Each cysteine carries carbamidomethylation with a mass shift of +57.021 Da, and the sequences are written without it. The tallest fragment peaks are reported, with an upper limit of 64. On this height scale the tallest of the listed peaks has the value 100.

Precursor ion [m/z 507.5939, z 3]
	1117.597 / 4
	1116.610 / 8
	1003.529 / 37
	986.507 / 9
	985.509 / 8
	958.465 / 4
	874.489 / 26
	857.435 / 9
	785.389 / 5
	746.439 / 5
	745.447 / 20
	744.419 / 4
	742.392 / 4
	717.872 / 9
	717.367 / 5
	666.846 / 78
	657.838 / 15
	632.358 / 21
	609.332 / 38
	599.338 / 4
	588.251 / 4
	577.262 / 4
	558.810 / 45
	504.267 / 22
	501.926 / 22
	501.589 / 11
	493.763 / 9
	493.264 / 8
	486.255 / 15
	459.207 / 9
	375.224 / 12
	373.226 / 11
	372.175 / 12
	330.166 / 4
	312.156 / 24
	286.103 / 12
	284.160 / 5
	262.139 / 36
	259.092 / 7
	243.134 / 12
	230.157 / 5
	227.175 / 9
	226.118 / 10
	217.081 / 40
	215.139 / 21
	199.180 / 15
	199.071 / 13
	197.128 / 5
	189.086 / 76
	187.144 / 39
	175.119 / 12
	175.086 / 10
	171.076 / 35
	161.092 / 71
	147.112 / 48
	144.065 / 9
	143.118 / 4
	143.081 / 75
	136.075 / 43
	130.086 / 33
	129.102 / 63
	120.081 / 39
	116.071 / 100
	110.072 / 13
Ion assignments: 147.112 [y(1)+ +K]; 262.139 [y(2)+ +D]; 375.224 [y(3)+ +I]; 504.267 [y(4)+ +E]; 632.358 [y(5)+ +K]; 745.447 [y(6)+ +L]; 373.226 [y(6)++]; 874.489 [y(7)+ +E]; 1003.529 [y(8)+ +E]; 1116.610 [y(9)+ +L]; 558.810 [y(9)++]; 609.332 [y(10)++ +T]; 666.846 [y(11)++ +D]; 717.367 [y(12)++ +T]; 189.086 [b(2)+ +ST]; 129.102 [y(1)-H2O+]; 130.086 [y(1)-NH3+]; 486.255 [y(4)-H2O+]; 985.509 [y(8)-H2O+]; 986.507 [y(8)-NH3+]; 493.264 [y(8)-H2O++]; 657.838 [y(11)-H2O++]; 171.076 [b(2)-H2O+]; 286.103 [b(3)-H2O+]; 161.092 [a(2)+]; 501.589 [parent-H2O+++]; 187.144 [internal-TL-CO]; 197.128 [internal-TL-H2O]; 199.071 [internal-TD-H2O]; 215.139 [internal-TL]; 217.081 [internal-TD]; 243.134 [internal-LE]; 259.092 [internal-EE]; 312.156 [internal-DTL-H2O]; 330.166 [internal-DTL]; 372.175 [internal-LEE]; 459.207 [internal-DTLE]; 493.763 [y(8)-H2O++ iso1]
Interpretation: STDTLEELKEIDK
Match confidence: confident, 99%
Other possibilities: -
Modified residues: none; Elemental formula: C64H109N15O27; Calculated mass: 1519.7617 Da; Intensity explained: 69%; Bonds covered: 12 of 12; Protein match: Ubiquinol-cytochrome c reductase complex assembly factor 2 (UQCC2, Q9BRT2); Position in protein: 93-105; Organism: Homo sapiens; Measured neutral mass: 1519.760 Da; Order taken from the database: none

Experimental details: organism=Homo sapiens. Sample details: strain: K562; treatment: none (nuclear proteome); extract: nuclear extract, FASP digest; method: label-free, SAX fractionation; fraction: SAX pH 3. Ion dissociation was performed by HCD.